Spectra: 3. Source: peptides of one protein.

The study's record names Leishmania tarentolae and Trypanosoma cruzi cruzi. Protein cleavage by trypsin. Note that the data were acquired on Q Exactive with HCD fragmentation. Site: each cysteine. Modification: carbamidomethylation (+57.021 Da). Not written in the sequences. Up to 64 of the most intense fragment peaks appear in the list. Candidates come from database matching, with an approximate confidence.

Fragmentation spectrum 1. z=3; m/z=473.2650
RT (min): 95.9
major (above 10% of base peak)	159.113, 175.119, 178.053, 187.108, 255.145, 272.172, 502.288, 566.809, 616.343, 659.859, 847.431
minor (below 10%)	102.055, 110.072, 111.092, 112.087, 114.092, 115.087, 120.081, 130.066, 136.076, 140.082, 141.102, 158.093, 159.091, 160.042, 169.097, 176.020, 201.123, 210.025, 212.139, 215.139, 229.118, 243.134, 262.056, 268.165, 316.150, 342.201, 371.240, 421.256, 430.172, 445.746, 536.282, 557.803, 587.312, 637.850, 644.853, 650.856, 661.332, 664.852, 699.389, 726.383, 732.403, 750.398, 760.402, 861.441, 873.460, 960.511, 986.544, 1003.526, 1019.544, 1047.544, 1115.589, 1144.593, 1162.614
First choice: VSVELFRDTVPR
Reliability: secure, 99%
Next best: none
Interpreted peaks:
102.055 immonium E
112.087 immonium R-NH3
120.081 immonium F
158.093 y_1-NH3
159.113 a_2
169.097 b_2-H2O
175.119 y_1
187.108 b_2
201.123 int TV
215.139 int EL-CO
229.118 int VE
243.134 int EL
255.145 y_2-NH3
268.165 b_3-H2O
272.172 y_2
316.150 int SVE
342.201 int VEL
371.240 y_3
445.746 y_7²⁺
502.288 y_8²⁺
557.803 y_9-H2O²⁺
566.809 y_9²⁺
587.312 y_5
616.343 y_10²⁺
650.856 y_11-H2O²⁺
659.859 y_11²⁺
726.383 y_6-NH3
873.460 y_7-NH3
986.544 y_8-NH3
1047.544 b_9
1115.589 y_9-NH3

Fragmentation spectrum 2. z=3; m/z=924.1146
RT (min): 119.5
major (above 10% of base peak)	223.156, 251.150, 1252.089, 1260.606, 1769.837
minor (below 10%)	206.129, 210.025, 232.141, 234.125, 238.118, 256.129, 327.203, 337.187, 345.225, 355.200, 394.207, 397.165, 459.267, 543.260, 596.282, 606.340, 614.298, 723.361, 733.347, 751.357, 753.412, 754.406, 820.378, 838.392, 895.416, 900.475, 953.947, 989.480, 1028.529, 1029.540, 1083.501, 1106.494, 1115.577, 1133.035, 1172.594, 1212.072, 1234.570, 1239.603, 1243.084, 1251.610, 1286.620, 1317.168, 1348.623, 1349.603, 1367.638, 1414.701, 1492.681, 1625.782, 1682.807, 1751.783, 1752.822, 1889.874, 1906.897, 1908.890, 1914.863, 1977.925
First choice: HLPGTVGMAHSGPNQNGSQFFFNLGR
Reliability: secure, 99%
Next best: none
Interpreted peaks:
223.156 a_2
232.141 y_2
238.118 int PGT-H2O
251.150 b_2
256.129 int PGT
345.225 y_3
355.200 int PGTV
397.165 int GMAH
459.267 y_4
543.260 int PGTVGM
606.340 y_5
753.412 y_6
900.475 y_7
953.947 y_17²⁺
989.480 y_18²⁺
1028.529 y_8
1083.501 y_20²⁺
1115.577 y_9
1133.035 y_21²⁺
1172.594 y_10
1212.072 y_23²⁺
1251.610 y_24-H2O²⁺
1252.089 y_24-NH3²⁺
1260.606 y_24²⁺
1286.620 y_11
1414.701 y_12
1625.782 y_14
1682.807 y_15
1752.822 y_16-NH3
1769.837 y_16
1889.874 y_17-NH3
1906.897 y_17
1977.925 y_18

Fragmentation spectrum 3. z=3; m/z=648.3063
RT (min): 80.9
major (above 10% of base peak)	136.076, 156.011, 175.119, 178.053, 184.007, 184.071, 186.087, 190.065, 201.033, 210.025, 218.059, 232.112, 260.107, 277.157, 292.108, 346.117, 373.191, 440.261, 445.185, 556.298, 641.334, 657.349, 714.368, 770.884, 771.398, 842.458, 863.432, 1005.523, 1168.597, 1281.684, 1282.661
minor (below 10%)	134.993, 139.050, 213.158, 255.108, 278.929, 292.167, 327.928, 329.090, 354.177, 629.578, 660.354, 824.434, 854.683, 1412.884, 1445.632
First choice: GCGQCVLYYKGTPFHR
Reliability: secure, 99%
Next best: none
Interpreted peaks:
136.076 immonium Y
175.119 y_1
186.087 int GQ
190.065 a_2
213.158 int VL
218.059 b_2
232.112 int CV-CO
260.107 int CV
277.157 int LY
292.167 int YK
346.117 int CGQ
373.191 int CVL
445.185 int GQCV
556.298 y_4
641.334 y_10²⁺
657.349 y_5
714.368 y_6
770.884 y_12²⁺
842.458 y_7
863.432 y_14²⁺
1005.523 y_8
1168.597 y_9
1281.684 y_10

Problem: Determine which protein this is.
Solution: Peptidyl-prolyl cis-trans isomerase (LtaPh_2214200, A0A640KGD5, Leishmania tarentolae).

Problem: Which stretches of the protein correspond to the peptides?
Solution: VSVELFRDTVPR (43-54), GCGQCVLYYKGTPFHR (68-83), HLPGTVGMAHSGPNQNGSQFFFNLGR (123-148).

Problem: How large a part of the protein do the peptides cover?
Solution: 54 of 229 residues, which is 24%.